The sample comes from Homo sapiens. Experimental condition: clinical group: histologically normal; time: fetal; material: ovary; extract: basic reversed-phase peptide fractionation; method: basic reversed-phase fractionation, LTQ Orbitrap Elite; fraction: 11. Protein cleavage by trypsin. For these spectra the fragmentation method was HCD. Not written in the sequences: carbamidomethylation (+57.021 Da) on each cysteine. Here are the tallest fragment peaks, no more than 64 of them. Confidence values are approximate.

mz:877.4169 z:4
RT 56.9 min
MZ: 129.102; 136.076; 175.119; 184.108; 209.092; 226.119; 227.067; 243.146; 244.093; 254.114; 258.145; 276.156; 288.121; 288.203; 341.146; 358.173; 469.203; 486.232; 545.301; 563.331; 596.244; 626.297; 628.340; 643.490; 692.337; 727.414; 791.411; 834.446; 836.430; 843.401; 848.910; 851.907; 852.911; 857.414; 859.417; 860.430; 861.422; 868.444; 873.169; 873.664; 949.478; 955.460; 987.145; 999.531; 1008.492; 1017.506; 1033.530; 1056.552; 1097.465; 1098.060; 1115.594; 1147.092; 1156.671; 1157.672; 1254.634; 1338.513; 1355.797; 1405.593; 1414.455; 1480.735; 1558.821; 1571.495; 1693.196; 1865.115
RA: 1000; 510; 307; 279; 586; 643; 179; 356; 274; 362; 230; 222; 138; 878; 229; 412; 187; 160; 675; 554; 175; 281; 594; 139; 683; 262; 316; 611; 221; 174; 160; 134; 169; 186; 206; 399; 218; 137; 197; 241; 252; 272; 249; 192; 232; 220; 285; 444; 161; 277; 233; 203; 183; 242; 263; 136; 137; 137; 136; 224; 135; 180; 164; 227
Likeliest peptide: NKDQGTYEDYVEGLRVFDKEGNGTVM(+15.99)GAEIR
Certainty: 0.90
Formula: C149H232N42O54S
Precursor error: -1.0 ppm
Bond coverage: 11 of 30
Source protein: Myosin light polypeptide 6 (MYL6, P60660)
Position in protein: 80-110
Precursor neutral mass: 3505.638 Da
Peak assignments:
175.119  y1
288.203  y2
545.301  y5
692.337  y6
791.411  y7
949.478  y9
1147.092  y21++
848.910  y30++++
243.146  b2
358.173  b3
486.232  b4
628.340  y6-CH4SO
727.414  y7-CH4SO
861.422  y16-NH3++
226.119  b2-NH3
341.146  b3-NH3
469.203  b4-NH3
626.297  b6-H2O
873.169  prec-NH3++++
258.145  GTV internal
136.076  imm Y